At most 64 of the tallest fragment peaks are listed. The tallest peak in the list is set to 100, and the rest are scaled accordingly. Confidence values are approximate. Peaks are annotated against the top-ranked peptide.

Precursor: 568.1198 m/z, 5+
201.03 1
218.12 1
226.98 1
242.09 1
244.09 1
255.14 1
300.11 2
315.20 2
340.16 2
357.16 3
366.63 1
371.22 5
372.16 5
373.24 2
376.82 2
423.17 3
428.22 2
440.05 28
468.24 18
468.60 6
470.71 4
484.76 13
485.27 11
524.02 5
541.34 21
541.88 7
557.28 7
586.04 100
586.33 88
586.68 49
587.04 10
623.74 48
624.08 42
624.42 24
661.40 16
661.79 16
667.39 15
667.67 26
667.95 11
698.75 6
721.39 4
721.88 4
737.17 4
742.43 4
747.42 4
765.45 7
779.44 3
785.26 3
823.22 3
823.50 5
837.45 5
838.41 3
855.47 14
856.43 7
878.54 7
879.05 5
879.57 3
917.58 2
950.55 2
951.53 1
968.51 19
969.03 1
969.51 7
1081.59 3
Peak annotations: {"765.45": "y14^2+", "878.54": "y16^2+", "586.04": "y16^3+", "623.74": "y17^3+", "661.40": "y18^3+", "371.22": "b4", "541.34": "b6", "855.47": "b9", "968.51": "b10", "484.76": "b10^2+", "1081.59": "b11", "837.45": "b9-18", "950.55": "b10-18", "856.43": "b9 M+1", "951.53": "b10-18 M+1"}
Sequence: AVAELGADQILPEATLAAIREHHVAIK (90%)
Mods: none
Calculated mass: 2835.5607 Da
Intensity explained: 37%
Residues the ladder does not order: A1-E4, L5-G6, A7-Q9, P12-E13, A14-K27

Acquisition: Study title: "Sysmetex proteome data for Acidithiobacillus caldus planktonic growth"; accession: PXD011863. Species of origin: Acidithiobacillus caldus. Part of a biomining project studying planktonic and mineral-attached (biofilm) cells of acidophilic bacteria during chalcopyrite bioleaching, alone or in combinations and inoculation orders. This dataset holds proteomes of planktonic Acidithiobacillus caldus cells. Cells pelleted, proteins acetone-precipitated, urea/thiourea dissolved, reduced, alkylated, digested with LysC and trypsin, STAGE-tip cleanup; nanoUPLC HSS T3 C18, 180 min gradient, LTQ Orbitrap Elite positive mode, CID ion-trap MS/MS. Recorded for this sample: material: planktonic cells. Protease: trypsin. The instrument in this experiment was LTQ Orbitrap Elite. MS2 resolution: low (0.5 m/z tolerance).